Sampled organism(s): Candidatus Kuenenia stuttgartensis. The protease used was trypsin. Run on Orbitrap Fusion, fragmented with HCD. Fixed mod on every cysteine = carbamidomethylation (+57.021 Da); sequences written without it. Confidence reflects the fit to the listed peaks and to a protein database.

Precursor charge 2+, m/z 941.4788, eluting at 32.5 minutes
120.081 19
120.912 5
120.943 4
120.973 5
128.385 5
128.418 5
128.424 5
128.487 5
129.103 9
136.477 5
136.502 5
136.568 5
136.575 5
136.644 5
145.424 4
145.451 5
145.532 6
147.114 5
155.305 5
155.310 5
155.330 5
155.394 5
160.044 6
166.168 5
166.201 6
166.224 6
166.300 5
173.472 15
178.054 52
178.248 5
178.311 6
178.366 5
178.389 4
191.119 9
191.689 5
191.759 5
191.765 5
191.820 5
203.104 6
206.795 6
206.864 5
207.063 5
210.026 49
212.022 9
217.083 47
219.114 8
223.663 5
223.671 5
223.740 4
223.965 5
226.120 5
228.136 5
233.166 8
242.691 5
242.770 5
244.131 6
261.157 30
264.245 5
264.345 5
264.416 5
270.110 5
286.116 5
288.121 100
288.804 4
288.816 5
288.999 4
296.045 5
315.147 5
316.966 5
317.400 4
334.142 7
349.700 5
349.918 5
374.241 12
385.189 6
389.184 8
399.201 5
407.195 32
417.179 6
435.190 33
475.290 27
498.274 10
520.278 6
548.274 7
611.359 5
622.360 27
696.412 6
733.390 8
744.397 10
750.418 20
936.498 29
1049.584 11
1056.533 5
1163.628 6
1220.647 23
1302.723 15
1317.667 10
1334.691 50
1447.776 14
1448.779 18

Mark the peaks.
147.114 -> y1 +K, 261.157 -> y2 +N, 374.241 -> y3 +I, 475.290 -> y4 +T, 622.360 -> y5 +F, 750.418 -> y6 +Q, 936.498 -> y7 +W, 1049.584 -> y8 +L, 1163.628 -> y9 +N, 1220.647 -> y10 +G, 1334.691 -> y11 +N, 1447.776 -> y12 +I, 217.083 -> b2 +TD, 288.121 -> b3 +A, 435.190 -> b4 +F, 548.274 -> b5 +I, 129.103 -> y1-18, 244.131 -> y2-17, 733.390 -> y6-17, 1317.667 -> y11-17, 270.110 -> b3-18, 417.179 -> b4-18, 407.195 -> a4, 520.278 -> a5, 191.119 -> internal-AF-28, 219.114 -> internal-AF, 228.136 -> internal-IN, 286.116 -> internal-NGN, 315.147 -> internal-WQ, 334.142 -> internal-DAF, 399.201 -> internal-INGN, 120.081 -> imm(F), 1448.779 -> y12 13C

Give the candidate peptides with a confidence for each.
{"TDAFINGNLWQFTINK": 0.99}